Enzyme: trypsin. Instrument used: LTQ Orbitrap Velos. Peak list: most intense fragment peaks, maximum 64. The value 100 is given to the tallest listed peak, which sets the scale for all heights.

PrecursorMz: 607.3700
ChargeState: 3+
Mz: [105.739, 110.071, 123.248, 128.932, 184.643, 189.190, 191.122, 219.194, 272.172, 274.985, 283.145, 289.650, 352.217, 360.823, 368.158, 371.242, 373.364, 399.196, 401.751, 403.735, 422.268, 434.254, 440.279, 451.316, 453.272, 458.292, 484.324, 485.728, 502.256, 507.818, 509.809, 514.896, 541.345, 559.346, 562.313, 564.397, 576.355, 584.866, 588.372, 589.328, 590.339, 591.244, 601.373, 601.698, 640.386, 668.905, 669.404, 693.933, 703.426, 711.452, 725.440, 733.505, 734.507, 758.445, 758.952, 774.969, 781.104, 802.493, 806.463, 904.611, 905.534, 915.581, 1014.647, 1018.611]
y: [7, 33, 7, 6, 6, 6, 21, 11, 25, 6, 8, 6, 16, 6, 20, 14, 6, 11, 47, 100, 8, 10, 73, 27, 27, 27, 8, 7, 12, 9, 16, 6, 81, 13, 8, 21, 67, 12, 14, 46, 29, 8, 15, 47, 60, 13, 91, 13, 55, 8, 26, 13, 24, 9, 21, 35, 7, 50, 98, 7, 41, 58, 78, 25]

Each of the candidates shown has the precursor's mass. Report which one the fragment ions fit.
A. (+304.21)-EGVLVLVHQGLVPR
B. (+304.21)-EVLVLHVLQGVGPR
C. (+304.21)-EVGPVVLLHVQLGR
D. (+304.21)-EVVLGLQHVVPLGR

A fits best. Series b and y, matched ions: 24 for A, 4 for B, 3 for C and 10 for D.

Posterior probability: 0.99
Fragment assignments:
272.172 y2
371.242 y3
484.324 y4
541.345 y5
669.404 y6
806.463 y7
403.735 y7^2
905.534 y8
453.272 y8^2
1018.611 y9
509.809 y9^2
559.346 y10^2
693.933 y13^2
434.254 b1
590.339 b3
703.426 b4
802.493 b5
915.581 b6
1014.647 b7
576.355 b8^2
640.386 b9^2
668.905 b10^2
725.440 b11^2
774.969 b12^2
601.373 p-18^3
601.698 p-17^3
110.071 immonium H